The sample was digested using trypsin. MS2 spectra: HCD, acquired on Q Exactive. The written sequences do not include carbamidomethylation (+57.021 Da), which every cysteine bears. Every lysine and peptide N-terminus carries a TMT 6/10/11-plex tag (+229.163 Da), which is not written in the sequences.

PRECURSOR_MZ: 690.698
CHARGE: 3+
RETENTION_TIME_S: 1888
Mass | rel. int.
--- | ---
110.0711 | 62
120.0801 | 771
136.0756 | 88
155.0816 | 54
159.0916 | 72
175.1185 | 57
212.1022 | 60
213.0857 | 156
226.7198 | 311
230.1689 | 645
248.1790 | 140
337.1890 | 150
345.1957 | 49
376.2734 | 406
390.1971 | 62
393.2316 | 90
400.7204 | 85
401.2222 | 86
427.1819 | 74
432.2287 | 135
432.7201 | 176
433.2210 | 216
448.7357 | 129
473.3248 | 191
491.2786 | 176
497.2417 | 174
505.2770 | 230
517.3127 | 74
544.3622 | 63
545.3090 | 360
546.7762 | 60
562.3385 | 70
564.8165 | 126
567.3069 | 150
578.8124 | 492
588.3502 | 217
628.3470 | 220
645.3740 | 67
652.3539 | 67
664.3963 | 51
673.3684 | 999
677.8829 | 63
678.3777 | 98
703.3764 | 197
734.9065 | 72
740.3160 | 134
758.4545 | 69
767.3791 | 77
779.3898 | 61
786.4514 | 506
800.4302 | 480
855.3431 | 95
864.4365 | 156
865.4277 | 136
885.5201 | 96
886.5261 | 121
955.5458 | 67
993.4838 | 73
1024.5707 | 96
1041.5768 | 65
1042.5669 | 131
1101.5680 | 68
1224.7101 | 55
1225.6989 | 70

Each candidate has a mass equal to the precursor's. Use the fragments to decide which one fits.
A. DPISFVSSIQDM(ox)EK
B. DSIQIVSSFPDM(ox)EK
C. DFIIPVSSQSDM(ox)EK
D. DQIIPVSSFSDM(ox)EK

Choice B, DSIQIVSSFPDM(ox)EK. The matched b and y ions number 4 for A, 11 for B, 4 for C and 4 for D.

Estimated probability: 99%
Annotated peaks: {"y1": 376.2734, "y3": 652.3539, "y4": 767.3791, "y5": 864.4365, "y5^2": 432.7201, "b1": 345.1957, "b2": 432.2287, "b3": 545.3090, "b4": 673.3684, "b5": 786.4514, "b6": 885.5201, "y3-CH4SO": 588.3502, "y4-CH4SO": 703.3764, "y5-CH4SO": 800.4302, "y5-CH4SO^2": 400.7204, "y6-H2O": 993.4838, "y6-H2O^2": 497.2417, "b8-H2O": 1041.5768, "b8-NH3": 1042.5669, "a3": 517.3127, "a4": 645.3740, "a5": 758.4545, "PD internal": 213.0857, "F immonium": 120.0801, "tag ion": 230.1689, "y5-CH4SO^2 iso1": 401.2222, "y5 iso1": 865.4277}